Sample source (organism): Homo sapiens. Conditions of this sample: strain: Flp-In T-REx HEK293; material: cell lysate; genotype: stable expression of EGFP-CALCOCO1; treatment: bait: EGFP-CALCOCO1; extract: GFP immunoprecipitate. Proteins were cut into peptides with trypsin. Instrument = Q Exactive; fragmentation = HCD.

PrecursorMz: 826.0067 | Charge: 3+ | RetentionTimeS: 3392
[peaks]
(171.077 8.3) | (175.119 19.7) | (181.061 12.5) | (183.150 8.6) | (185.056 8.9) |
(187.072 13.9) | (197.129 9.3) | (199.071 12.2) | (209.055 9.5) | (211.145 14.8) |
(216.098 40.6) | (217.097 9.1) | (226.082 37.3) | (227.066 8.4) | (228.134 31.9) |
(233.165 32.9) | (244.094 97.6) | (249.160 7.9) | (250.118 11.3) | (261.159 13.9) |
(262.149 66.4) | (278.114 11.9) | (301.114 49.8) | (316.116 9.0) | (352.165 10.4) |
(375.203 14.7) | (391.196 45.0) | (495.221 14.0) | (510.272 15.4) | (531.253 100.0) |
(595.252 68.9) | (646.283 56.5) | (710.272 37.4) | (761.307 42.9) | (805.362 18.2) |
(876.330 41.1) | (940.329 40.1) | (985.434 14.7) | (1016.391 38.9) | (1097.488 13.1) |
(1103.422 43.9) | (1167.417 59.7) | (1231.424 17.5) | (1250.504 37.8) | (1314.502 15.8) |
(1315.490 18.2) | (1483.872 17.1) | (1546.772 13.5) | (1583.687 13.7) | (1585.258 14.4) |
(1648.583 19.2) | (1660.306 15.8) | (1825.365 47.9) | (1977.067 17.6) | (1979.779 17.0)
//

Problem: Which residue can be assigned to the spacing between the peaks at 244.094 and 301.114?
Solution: Gap 57.020: glycine (G), residue mass 57.021.

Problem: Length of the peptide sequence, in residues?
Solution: Number of residues: 21.

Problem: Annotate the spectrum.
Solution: {"175.119": "y(1) +R", "262.149": "y(2) +S", "391.196": "y(3) +E", "710.272": "y(6) +DGM(ox)", "940.329": "y(8) +DD", "1231.424": "y(11) +SGM(ox)", "244.094": "b(2) +NE", "301.114": "b(3) +G", "595.252": "b(5) +FF", "985.434": "b(8) +LNY", "531.253": "y(5)-CH4SO", "761.307": "y(7)-CH4SO", "1167.417": "y(11)-CH4SO", "876.330": "y(15)-NH3^2+", "226.082": "b(2)-H2O", "227.066": "b(2)-NH3", "805.362": "b(7)-NH3", "216.098": "a(2)", "187.072": "internal-EG", "228.134": "internal-LN", "233.165": "internal-FL-CO", "250.118": "internal-NY-CO", "261.159": "internal-FL", "278.114": "internal-NY", "352.165": "internal-GFF", "375.203": "internal-FLN"}

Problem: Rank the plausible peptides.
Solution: NEGFFLNYLFSGM(ox)DDDGM(ox)ESR
Est. probability: 0.99